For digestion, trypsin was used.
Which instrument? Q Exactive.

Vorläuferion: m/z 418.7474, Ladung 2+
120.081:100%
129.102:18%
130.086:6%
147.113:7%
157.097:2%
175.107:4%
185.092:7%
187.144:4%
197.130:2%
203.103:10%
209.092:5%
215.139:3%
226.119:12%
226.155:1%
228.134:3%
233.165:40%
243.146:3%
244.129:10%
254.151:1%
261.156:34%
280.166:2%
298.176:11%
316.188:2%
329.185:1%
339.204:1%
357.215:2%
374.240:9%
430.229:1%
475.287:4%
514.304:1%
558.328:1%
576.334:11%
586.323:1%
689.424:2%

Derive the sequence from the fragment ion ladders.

The neutral mass calculated from the precursor m/z 418.7474 and charge 2+ is 835.480 Da.

Series: y; read from: C-terminus; start: water plus a proton (19.018):
y1 147.113: +128.095 = K
y3 374.240: +227.127 = a gap (could be A + R, or L/I + N, or Q + V, in either order)
y4 475.287: +101.047 = T
y6 689.424: +214.137 = a gap (could be L/I + T, in either order)
Subtracting the last y ion from MH+: 147.06 = F

b series read N-terminus first; origin at a proton (1.007):
b2 261.156: +260.149 = a gap (could be F + L/I, in either order)
b(n) 576.334: +315.178 = a gap of unknown composition
From the last b ion to the whole peptide (MH+ - H2O): 242.14 = a gap (could be E + L/I, or K + N, in either order)

Given the precursor mass, the b ion at 261.156 and the y ion at 689.424 break bonds that are 113.09 apart: L/I
Given the precursor mass, the b ion at 261.156 and the y ion at 475.287 break bonds that are 101.05 apart: T
Given the precursor mass, the b ion at 576.334 and the y ion at 374.240 break bonds that are 113.08 apart: L/I
Given the precursor mass, the b ion at 576.334 and the y ion at 147.113 break bonds that are 114.05 apart: N

Sequence matched: FITTINK (theoretical mass 835.480 Da). The mass differences alone cannot distinguish L from I.

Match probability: 99%
Peaks accounted for:
120.081 immonium F
129.102 y1-H2O
130.086 y1-NH3
147.113 y1
175.107 int. TT-CO
185.092 int. TT-H2O
187.144 int. IT-CO
197.130 int. IT-H2O
203.103 int. TT
215.139 int. IT
228.134 int. IN
233.165 a2
243.146 b2-H2O
244.129 y2-NH3
261.156 b2
298.176 int. ITT-H2O
316.188 int. ITT
329.185 int. TIN
357.215 y3-NH3
374.240 y3
430.229 int. TTIN
475.287 y4
558.328 b5-H2O
576.334 b5
689.424 y6